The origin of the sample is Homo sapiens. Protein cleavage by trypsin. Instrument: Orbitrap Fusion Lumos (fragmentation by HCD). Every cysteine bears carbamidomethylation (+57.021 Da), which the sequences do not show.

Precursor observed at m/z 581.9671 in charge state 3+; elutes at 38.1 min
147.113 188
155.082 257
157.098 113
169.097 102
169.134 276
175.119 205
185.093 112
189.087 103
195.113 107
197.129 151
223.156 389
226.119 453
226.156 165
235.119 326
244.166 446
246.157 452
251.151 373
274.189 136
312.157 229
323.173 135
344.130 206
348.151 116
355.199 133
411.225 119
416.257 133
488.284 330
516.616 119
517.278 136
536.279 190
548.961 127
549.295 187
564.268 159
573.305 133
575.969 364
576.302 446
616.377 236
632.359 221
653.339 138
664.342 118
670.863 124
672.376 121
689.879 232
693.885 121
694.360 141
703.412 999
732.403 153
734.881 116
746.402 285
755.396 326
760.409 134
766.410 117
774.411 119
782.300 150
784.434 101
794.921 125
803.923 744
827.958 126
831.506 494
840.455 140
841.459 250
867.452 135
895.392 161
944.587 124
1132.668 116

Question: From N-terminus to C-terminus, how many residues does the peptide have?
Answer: A total of 15 residues.

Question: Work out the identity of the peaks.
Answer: y1 = 175.12, internal-ST = 189.09, b2 = 235.12, y2 = 246.16, internal-PMD = 344.13, b3-18 = 348.15, y7^2 = 416.26, y4 = 488.28, y14^3 = 536.28, parent-18^3 = 575.97, parent-18^3 isotope = 576.30, y5 = 616.38, y11^2 = 632.36, y12^2 = 689.88, y6 = 703.41, y13^2 = 755.40, b7-18 = 782.30, y14-18^2 = 794.92, y14^2 = 803.92, y7 = 831.51, y8 = 944.59, y10 = 1132.67

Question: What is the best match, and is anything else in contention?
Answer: HPMDMSTIKSKLEAR (confidence 99%)